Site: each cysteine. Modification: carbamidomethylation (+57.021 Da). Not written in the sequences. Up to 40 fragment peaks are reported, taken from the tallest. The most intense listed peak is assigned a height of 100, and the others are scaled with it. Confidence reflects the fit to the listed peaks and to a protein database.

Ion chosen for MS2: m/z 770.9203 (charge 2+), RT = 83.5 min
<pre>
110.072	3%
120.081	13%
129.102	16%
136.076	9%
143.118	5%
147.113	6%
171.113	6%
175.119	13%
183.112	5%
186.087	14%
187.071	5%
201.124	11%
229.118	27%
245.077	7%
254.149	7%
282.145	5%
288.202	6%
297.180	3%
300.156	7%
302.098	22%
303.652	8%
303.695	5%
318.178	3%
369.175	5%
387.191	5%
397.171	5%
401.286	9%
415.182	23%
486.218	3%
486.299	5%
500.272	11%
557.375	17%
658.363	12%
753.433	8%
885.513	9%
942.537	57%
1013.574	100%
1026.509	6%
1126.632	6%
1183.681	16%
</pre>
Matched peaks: 175.119 is y1, 288.202 is y2, 401.286 is y3, 557.375 is y5, 885.513 is y8, 942.537 is y9, 1013.574 is y10, 1183.681 is y12, 229.118 is b2, 415.182 is b4, 397.171 is b4-H2O, 201.124 is a2, 143.118 is internal GI-CO, 171.113 is internal GI, 187.071 is internal EG, 245.077 is internal DE, 282.145 is internal EGI-H2O, 300.156 is internal EGI, 302.098 is internal DEG
Best match: LDEGIAGDNVGVLLR [high]
Elemental formula: C66H113N19O23
Mass error: +0.2 ppm
Protein match: Elongation factor Tu (tuf, P72483)
Location: 270-284
Neutral mass: 1539.826 Da
Termini: one end was not made by the enzyme
Order not fixed by the main ion series: L1-D2, D8-V10, G11-V12

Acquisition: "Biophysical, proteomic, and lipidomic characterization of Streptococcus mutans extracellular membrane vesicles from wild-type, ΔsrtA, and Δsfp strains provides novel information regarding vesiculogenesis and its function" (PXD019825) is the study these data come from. The sample is from Streptococcus mutans serotype C. Recorded for this sample: material: cytoplasmic membrane; medium: Terleckyj defined medium; genotype: wild type. The enzyme used for digestion was trypsin. Data acquired on Q Exactive HF.